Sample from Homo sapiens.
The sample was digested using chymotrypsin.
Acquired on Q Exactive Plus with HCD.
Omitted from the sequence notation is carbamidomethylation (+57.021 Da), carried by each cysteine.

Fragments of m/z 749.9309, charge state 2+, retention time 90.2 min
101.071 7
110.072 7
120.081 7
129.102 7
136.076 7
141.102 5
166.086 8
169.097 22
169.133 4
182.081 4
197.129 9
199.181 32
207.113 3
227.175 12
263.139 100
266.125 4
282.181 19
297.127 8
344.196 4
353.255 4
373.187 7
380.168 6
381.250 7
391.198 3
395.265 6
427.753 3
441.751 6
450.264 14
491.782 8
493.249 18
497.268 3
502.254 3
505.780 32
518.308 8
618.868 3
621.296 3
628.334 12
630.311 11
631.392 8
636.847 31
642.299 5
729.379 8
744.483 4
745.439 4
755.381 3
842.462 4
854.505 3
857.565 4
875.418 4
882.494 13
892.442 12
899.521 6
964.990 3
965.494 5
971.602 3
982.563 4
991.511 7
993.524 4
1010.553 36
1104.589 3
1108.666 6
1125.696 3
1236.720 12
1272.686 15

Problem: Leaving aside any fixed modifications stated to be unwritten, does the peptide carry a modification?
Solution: Nope.

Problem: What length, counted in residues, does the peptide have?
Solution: A total of 13 residues.

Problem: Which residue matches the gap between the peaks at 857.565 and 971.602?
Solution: The difference is 114.037, which corresponds to asparagine (N), residue mass 114.043.

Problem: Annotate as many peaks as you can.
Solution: 166.086 (y1), 263.139 (y2), 391.198 (y3), 642.299 (y5), 755.381 (y6), 892.442 (y7), 991.511 (y8), 1104.589 (y9), 1272.686 (y11), 636.847 (y11++), 227.175 (b2), 395.265 (b4), 744.483 (b7), 857.565 (b8), 971.602 (b9), 1108.666 (b10), 1236.720 (b11), 618.868 (b11++), 373.187 (y3-H2O), 875.418 (y7-NH3), 628.334 (y11-NH3++), 199.181 (a2), 141.102 (int(PA-CO)), 169.097 (int(PA)), 266.125 (int(HQ)), 282.181 (int(LPA)), 380.168 (int(NHQ)), 381.250 (int(PAIV)), 493.249 (int(INHQ)), 502.254 (int(HINH)), 518.308 (int(PAIVH)), 631.392 (int(PAIVHI)), 101.071 (Q immonium), 110.072 (H immonium), 120.081 (F immonium)

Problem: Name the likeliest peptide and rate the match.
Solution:
1) LLPAIVHINHQPF: 99%

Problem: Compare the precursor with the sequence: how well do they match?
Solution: The calculated m/z comes out at 749.9301, for an error of +1.1 ppm.